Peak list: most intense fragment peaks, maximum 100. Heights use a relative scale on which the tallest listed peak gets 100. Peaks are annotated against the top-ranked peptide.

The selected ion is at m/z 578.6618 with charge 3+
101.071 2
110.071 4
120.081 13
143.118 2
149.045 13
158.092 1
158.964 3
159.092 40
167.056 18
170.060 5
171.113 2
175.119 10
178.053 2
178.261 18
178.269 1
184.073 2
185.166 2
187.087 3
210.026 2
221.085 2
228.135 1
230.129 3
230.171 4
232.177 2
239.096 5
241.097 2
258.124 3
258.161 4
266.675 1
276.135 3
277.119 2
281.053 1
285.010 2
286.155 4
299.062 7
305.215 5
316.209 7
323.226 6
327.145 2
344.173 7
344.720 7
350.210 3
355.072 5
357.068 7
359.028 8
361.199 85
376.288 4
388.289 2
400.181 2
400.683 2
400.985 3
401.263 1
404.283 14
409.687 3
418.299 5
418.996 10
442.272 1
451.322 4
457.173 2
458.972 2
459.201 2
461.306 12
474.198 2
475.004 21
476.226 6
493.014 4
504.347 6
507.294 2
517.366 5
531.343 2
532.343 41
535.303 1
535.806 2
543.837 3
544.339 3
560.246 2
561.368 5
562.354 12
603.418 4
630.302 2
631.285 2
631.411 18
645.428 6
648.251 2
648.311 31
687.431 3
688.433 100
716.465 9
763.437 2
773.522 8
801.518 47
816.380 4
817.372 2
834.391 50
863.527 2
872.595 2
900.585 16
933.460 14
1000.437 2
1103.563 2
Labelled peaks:
ion	m/z
y1	175.12
y2	361.20
y3	476.23
y5	648.31
y6	834.39
y7	933.46
y9	1103.56
b1	404.28
b2	461.31
b3	532.34
b4	631.41
b5	688.43
b6	801.52
b7	900.59
y1-NH3	158.09
y2-NH3	344.17
y3-NH3	459.20
y4-NH3	560.25
y5-H2O	630.30
y5-NH3	631.29
y6-H2O	816.38
y6-NH3	817.37
a1	376.29
a3	504.35
a4	603.42
a6	773.52
a7	872.60
int(AV-CO)	143.12
int(AV)	171.11
int(GAV)	228.14
int(WA-CO)	230.13
int(WA)	258.12
int(VW-CO)	258.16
int(VW)	286.16
int(WATD)	474.20
imm(W)	159.09
intact tag	305.22
Candidates:
* (+304.21)-VGAVGLVWATDWR (prob. 0.99)
Modifications: a TMTpro tag on the N-terminus
Calculated mass: 1732.9585 Da
Protein match: Cytochrome b-c1 complex subunit 10 (Uqcr11, Q9CPX8)
Position in protein: 27-39
Taxon: Mus musculus
Termini: one end was not made by the enzyme

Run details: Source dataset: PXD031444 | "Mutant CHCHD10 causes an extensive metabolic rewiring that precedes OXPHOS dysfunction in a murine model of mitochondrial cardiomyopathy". This one is from Mus musculus. Sample conditions: material: heart. Enzyme: trypsin. The mass spectrometer used was Orbitrap Fusion Lumos, with HCD as the fragmentation method.